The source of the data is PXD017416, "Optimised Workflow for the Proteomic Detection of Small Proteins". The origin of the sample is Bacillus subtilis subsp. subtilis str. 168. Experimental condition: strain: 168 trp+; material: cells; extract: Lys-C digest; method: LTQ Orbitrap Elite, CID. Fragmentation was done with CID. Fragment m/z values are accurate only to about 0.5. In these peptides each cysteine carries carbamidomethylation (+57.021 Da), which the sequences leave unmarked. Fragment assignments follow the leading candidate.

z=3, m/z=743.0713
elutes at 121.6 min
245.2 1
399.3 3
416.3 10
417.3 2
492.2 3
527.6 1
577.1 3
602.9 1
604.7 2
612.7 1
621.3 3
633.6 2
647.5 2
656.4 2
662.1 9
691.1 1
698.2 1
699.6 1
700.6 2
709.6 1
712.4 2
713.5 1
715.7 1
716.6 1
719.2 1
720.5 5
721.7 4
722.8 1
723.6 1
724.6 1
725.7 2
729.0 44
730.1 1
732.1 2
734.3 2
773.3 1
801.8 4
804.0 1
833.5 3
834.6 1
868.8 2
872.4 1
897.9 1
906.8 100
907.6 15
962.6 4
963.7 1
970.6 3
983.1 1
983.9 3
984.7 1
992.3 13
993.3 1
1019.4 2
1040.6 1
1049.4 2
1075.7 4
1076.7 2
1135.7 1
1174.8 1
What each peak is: 906.8 -> y16^2, 992.3 -> y17^2, 416.3 -> b3, 662.1 -> y17^3, 720.5 -> y6, 1075.7 -> y9, 801.8 -> y14^2, 962.6 -> y8, 577.1 -> b10^2, 833.5 -> y7, 621.3 -> y5, 492.2 -> y4, 399.3 -> b3-17, 417.3 -> b3 M+1, 1076.7 -> y9 M+1, 963.7 -> y8 M+1, 834.6 -> y7 M+1
Candidates, best first:
#1 MLK(+43.01)PLGDRVVIELVESEEK (low, 55%)
#2 (+43.01)-MLKPLGDRVVIELVESEEK (very low, 35%)
The doubt is over which residue is modified.
Precursor neutral mass: 2226.192 Da